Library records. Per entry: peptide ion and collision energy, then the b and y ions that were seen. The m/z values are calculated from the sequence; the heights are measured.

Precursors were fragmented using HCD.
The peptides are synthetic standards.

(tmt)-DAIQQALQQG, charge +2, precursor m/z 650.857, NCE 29
> 204.098 41 y2
> 332.156 18 y3
> 345.197 23 b1
> 416.234 20 b2
> 529.318 60 b3
> 657.377 48 b4
> 785.435 48 b5
> 856.473 100 b6
> 969.557 79 b7
> 1097.615 36 b8

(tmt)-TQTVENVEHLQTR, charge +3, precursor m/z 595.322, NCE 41
> 175.119 23 y1
> 276.167 12 y2
> 327.688 20 y5^2+
> 331.218 18 b1
> 392.209 2 y6^2+
> 404.225 30 y3
> 441.743 1 y7^2+
> 459.276 53 b2
> 517.309 60 y4
> 560.324 100 b3
> 634.328 2 b9^2+
> 654.368 67 y5
> 659.393 47 b4
> 783.411 45 y6
> 788.435 52 b5
> 882.479 11 y7
> 902.478 45 b6
> 996.522 12 y8
> 1001.547 6 b7
> 1125.565 10 y9
> 1130.589 7 b8
> 1224.633 2 y10

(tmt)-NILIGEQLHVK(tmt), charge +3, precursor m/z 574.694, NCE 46
> 306.705 15 y3^2+
> 344.213 56 b1
> 376.276 94 y1
> 457.297 89 b2
> 475.344 75 y2
> 570.381 100 b3
> 612.403 29 y3
> 683.465 33 b4
> 725.487 5 y4
> 740.487 30 b5
> 869.529 24 b6
> 997.588 12 b7
> 1039.610 2 y7
> 1110.672 2 b8

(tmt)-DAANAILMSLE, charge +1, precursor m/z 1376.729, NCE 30
> 345.197 9 b1
> 416.234 8 b2
> 487.271 8 b3
> 601.314 19 b4
> 672.351 45 b5
> 785.435 100 b6
> 898.520 84 b7
> 1029.560 71 b8
> 1116.592 40 b9
> 1229.676 21 b10

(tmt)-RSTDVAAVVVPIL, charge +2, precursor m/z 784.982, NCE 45
> 132.102 4 y1
> 245.186 11 y2
> 342.239 10 y3
> 386.271 7 b1
> 430.245 68 b6^2+
> 465.764 100 b7^2+
> 515.298 23 b8^2+
> 564.832 2 b9^2+
> 574.351 3 b3
> 689.378 38 b4
> 788.446 7 b5
> 859.484 18 b6
> 930.521 49 b7
> 1029.589 21 b8
> 1128.657 6 b9

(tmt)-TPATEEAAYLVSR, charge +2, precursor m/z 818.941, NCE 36
> 175.119 30 y1
> 262.151 8 y2
> 331.218 100 b1
> 361.219 7 y3
> 474.303 9 y4
> 499.308 9 b3
> 600.355 8 b4
> 637.367 8 y5
> 653.836 3 y12^2+
> 708.404 8 y6
> 729.398 12 b5
> 779.441 29 y7
> 858.441 15 b6
> 908.484 19 y8
> 929.478 13 b7
> 1000.515 28 b8
> 1037.526 10 y9
> 1138.574 14 y10
> 1163.578 13 b9
> 1209.611 11 y11
> 1276.662 6 b10
> 1306.664 99 y12
> 1375.731 1 b11

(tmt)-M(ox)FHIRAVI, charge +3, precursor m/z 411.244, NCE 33
> 132.102 39 y1
> 231.170 4 y2
> 331.170 12 b3^2+
> 354.729 17 y6^2+
> 377.206 27 b1
> 428.264 8 y7^2+
> 458.309 56 y4
> 465.763 21 b5^2+
> 501.281 27 b6^2+
> 524.274 18 b2
> 550.815 19 b7^2+
> 571.393 100 y5
> 661.333 6 b3
> 708.452 14 y6
> 855.520 3 y7

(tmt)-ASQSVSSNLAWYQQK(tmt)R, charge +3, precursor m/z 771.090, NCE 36
> 175.119 100 y1
> 301.207 75 b1
> 388.239 25 b2
> 516.298 50 b3
> 569.322 25 y6^2+
> 603.330 75 b4
> 604.841 25 y7^2+
> 702.398 75 b5
> 718.404 25 y9^2+
> 761.920 75 y10^2+
> 788.494 25 y4
> 789.430 50 b6
> 805.436 25 y11^2+
> 876.462 25 b7
> 898.486 50 y13^2+
> 951.557 50 y5
> 962.516 50 y14^2+
> 990.505 100 b8
> 1006.032 50 y15^2+
> 1069.076 75 b15^2+
> 1103.589 50 b9
> 1137.637 75 y6
> 1174.627 75 b10
> 1208.674 75 y7

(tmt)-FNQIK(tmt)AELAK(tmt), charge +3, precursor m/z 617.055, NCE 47
> 376.276 74 y1
> 377.239 53 b1
> 447.313 58 y2
> 491.282 69 b2
> 545.345 24 b5^2+
> 559.371 8 y6^2+
> 560.397 43 y3
> 580.863 12 b6^2+
> 615.913 4 y7^2+
> 619.340 100 b3
> 645.385 27 b7^2+
> 689.440 22 y4
> 701.927 6 b8^2+
> 732.424 36 b4
> 736.964 3 y9^2+
> 760.477 36 y5